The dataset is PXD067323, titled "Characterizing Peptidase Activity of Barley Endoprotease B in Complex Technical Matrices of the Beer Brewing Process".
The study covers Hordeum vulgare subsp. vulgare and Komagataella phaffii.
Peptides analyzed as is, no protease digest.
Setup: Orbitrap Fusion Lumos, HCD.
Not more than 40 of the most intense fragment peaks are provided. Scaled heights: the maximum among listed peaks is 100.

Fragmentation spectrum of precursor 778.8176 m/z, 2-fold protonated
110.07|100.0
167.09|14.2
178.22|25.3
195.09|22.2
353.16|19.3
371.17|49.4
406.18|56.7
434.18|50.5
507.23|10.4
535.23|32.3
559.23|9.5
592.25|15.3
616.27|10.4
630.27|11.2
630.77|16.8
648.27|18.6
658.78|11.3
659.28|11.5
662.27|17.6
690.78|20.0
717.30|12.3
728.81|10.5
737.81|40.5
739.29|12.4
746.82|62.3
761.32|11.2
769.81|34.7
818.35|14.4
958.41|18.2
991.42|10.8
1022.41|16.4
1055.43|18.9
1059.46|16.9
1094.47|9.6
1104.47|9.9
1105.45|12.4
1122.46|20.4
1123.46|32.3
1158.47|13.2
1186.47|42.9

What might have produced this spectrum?
[-17.0265]-QQGHTGM[+15.9949]TGTGMHGTG (prob. 99%)

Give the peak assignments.
110.07 [immonium H], 167.09 [int GH-28], 195.09 [int GH], 353.16 [y4-18], 371.17 [y4], 406.18 [a4], 434.18 [b4], 507.23 [a5], 535.23 [b5], 559.23 [y6], 592.25 [b6], 630.77 [y13^2+], 662.27 [b13^2+], 690.78 [b14^2+], 717.30 [y8], 739.29 [b7], 746.82 [p-64^2+], 769.81 [p-18^2+], 818.35 [y9], 958.41 [y11-64], 991.42 [b11-64], 1022.41 [y11], 1055.43 [b11], 1059.46 [y12-64], 1105.45 [y12-18], 1122.46 [b12-64], 1123.46 [y12], 1158.47 [a12], 1186.47 [b12]